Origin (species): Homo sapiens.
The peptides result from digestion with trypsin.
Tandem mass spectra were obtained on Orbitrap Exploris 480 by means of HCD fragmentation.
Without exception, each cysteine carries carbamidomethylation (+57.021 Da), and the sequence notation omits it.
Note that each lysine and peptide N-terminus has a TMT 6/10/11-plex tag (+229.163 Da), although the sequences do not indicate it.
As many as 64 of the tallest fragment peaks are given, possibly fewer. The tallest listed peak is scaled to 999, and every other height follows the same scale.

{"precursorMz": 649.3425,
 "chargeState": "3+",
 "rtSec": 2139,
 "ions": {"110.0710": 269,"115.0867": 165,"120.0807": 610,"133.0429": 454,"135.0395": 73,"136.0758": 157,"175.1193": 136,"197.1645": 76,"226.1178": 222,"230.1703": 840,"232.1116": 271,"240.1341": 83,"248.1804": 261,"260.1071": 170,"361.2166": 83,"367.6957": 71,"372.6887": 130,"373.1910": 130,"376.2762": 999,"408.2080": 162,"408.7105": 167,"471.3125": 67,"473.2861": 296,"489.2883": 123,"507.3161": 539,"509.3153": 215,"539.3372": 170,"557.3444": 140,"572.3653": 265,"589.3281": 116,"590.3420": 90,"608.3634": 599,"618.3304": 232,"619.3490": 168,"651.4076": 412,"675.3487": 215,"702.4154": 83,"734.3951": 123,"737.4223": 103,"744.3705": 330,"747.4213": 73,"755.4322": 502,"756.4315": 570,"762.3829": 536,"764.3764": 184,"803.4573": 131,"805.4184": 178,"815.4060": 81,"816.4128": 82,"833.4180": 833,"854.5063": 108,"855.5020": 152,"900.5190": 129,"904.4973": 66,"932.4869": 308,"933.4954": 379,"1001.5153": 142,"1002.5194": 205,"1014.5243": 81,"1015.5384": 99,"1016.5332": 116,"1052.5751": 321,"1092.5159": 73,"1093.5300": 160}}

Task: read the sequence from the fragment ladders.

The neutral mass of the precursor (m/z 649.3425, 3+) is 1945.006 Da.

y ladder (C-terminus first), start = water + proton (19.018):
y1 376.2762: +357.2584 = K(+229.16)
y2 507.3161: +131.0399 = M
y3 608.3634: +101.0473 = T
y4 755.4322: +147.0688 = F
y5 854.5063: +99.0741 = V
y6 1014.5243: +160.0180 = C(+57.02)
Delta (MH+ - last y): 931.49 = a stretch that the mass alone does not identify

Reading from the N-terminal end, the b series starts at a proton (1.007):
b 489.2883: +488.2810 = a gap that could be C(+57.02) + V, or M + Q, after taking off the terminal +229.16
b 618.3304: +129.0421 = E
b 675.3487: +57.0183 = G
b 762.3829: +87.0342 = S
b 833.4180: +71.0351 = A
b 932.4869: +99.0689 = V
b 1092.5159: +160.0290 = C(+57.02)

Sequence with mass gaps: <488.2810>EGSAVCVFTMK.

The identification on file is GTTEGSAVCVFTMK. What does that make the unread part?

Gap 488.2810 -> [+229.1629]-GTT (488.280)
Peptide mass: 1945.005 Da (calculated).

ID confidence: 99%
Fragment annotation:
- 120.0807: immonium F
- 133.0429: immonium C(cam)
- 230.1703: whole tag
- 232.1116: VC-CO internal
- 260.1071: VC internal
- 376.2762: y1+
- 489.2883: b3+
- 507.3161: y2+
- 608.3634: y3+
- 618.3304: b4+
- 675.3487: b5+
- 737.4223: y4-H2O+
- 744.3705: b6-H2O+
- 755.4322: y4+
- 762.3829: b6+
- 815.4060: b7-H2O+
- 816.4128: b7-H2O+ 13C
- 833.4180: b7+
- 854.5063: y5+
- 904.4973: a8+
- 932.4869: b8+
- 1014.5243: y6+
- 1092.5159: b9+